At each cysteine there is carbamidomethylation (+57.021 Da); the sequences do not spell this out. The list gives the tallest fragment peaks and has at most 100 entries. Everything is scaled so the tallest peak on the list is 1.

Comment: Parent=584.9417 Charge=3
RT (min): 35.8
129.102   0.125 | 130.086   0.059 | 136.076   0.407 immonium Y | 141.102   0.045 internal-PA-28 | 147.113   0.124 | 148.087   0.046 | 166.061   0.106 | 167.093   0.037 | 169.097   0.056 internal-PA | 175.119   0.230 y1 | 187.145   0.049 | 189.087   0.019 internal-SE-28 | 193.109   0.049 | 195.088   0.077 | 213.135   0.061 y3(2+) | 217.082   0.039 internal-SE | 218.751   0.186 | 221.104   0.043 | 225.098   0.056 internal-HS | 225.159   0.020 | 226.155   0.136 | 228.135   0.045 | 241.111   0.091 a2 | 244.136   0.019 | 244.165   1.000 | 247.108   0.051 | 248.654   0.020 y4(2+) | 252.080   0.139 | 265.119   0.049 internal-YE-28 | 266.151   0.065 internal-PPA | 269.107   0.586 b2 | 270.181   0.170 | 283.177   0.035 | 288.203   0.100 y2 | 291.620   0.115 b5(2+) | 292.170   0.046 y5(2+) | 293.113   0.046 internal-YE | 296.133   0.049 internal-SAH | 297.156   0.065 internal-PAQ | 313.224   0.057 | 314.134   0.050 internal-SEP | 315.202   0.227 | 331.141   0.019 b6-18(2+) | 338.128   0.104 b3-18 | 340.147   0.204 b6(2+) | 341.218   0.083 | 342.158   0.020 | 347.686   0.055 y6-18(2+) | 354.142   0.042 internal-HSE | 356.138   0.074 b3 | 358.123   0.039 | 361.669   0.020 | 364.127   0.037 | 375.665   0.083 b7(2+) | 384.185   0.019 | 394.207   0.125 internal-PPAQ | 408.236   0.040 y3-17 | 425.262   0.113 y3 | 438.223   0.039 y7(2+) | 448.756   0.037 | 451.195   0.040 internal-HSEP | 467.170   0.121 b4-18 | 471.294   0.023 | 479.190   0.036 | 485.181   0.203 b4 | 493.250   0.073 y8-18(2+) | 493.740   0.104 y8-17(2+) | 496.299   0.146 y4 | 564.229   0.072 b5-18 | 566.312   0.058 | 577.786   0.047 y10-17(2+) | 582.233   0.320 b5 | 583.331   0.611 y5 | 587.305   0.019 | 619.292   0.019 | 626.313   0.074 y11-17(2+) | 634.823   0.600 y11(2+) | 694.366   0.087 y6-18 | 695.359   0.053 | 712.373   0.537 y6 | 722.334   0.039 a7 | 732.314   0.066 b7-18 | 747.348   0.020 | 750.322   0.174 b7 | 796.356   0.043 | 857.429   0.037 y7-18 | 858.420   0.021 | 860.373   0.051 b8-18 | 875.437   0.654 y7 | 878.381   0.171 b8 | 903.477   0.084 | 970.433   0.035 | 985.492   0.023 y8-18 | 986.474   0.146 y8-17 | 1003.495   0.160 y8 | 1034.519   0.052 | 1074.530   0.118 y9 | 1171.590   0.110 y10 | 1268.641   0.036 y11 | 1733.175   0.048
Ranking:
1. MHSEPPAQYESAHLR (99%)
Monoisotopic mass: 1751.8050 Da
Matched intensity: 69%
Precursor neutral mass: 1751.803 Da
Order not shown by the fragments: M1-H2

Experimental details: The biological source of the sample is Drosophila melanogaster. Digestion of the proteins employed trypsin. Which instrument and fragmentation? Q Exactive HF and HCD.